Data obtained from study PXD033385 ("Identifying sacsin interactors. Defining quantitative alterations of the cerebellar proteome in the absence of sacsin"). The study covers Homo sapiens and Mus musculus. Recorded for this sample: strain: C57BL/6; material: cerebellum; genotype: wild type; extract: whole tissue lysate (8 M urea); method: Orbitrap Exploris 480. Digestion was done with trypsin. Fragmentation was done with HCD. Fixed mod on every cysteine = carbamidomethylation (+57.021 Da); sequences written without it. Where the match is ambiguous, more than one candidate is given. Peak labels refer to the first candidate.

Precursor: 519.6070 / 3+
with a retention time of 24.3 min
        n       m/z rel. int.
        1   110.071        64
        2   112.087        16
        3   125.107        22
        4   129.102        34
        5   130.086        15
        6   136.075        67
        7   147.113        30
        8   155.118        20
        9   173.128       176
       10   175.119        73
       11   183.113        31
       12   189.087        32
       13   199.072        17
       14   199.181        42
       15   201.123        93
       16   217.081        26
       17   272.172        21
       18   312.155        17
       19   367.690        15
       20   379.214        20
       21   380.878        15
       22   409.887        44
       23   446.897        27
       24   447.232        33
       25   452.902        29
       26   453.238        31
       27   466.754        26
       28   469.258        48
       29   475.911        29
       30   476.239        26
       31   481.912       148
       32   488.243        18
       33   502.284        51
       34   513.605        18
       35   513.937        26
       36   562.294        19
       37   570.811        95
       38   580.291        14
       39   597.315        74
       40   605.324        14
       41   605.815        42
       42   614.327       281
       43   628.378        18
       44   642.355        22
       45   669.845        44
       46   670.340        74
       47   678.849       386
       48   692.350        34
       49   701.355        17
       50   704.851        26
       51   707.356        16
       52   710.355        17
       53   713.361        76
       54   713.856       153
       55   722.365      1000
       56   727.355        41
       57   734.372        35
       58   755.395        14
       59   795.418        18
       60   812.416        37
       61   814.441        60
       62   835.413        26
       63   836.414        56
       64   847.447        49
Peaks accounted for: immonium H 110.07; immonium R-NH3 112.09; a(2) 173.13; y(1) 175.12; b(2)-H2O 183.11; SE-CO internal 189.09; SE-H2O internal 199.07; b(2) 201.12; SE internal 217.08; b(3)-H2O 312.16; y(5)(2+) 367.69; y(9)(3+) 409.89; y(10)(3+) 452.90; y(10)(3+) M+1 453.24; y(3) 469.26; y(11)(3+) 481.91; y(7)(2+) 502.28; precursor-H2O(3+) 513.61; precursor-H2O(3+) M+1 513.94; y(8)-NH3(2+) 562.29; y(8)(2+) 570.81; y(4)-NH3 580.29; y(4) 597.32; y(9)-H2O(2+) 605.32; y(9)-NH3(2+) 605.82; y(9)(2+) 614.33; y(10)-H2O(2+) 669.85; y(10)-NH3(2+) 670.34; y(10)(2+) 678.85; b(6)-H2O 692.35; b(6) 710.36; y(11)-H2O(2+) 713.36; y(11)-NH3(2+) 713.86; y(11)(2+) 722.37; y(5) 734.37
Shortlist: {"LSESHRLHQFFR": "99%"}
Modified residues: none; Formula: C70H105N23O18; Calculated mass: 1555.8008 Da; Bonds covered: 10 of 11; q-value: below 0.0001; From protein: Spectrin alpha chain, non-erythrocytic 1 (Sptan1, P16546); Precursor neutral mass: 1555.799 Da